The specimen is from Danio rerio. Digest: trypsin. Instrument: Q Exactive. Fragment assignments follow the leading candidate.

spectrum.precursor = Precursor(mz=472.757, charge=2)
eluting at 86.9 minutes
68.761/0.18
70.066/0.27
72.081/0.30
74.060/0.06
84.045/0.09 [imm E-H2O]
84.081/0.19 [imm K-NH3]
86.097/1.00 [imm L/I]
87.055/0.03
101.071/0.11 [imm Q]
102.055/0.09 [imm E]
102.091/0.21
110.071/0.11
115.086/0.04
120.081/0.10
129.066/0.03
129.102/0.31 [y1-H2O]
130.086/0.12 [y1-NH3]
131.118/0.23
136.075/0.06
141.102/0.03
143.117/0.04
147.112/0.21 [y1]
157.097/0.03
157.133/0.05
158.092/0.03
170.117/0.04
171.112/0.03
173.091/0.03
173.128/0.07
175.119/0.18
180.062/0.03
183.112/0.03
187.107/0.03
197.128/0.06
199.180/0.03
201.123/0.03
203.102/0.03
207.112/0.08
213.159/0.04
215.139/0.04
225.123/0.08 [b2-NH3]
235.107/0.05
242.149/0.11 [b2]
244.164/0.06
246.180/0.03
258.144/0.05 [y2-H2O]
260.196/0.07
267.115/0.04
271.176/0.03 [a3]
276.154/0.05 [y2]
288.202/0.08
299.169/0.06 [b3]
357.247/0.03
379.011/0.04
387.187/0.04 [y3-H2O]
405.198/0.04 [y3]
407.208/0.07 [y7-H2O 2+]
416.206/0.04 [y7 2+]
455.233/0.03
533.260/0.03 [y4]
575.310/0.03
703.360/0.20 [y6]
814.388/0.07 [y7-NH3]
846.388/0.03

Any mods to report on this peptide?
Modifications to report: none.

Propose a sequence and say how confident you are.
LQGLQEEK
Probability: 99%

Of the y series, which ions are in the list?
y1, y2, y3, y4, y6 and y7.

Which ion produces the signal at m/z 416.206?
The peak at m/z 416.206 comes from y7 2+, that is, the last 7 residues (QGLQEEK), charge 2+.

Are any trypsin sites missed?
Missed cleavages: none.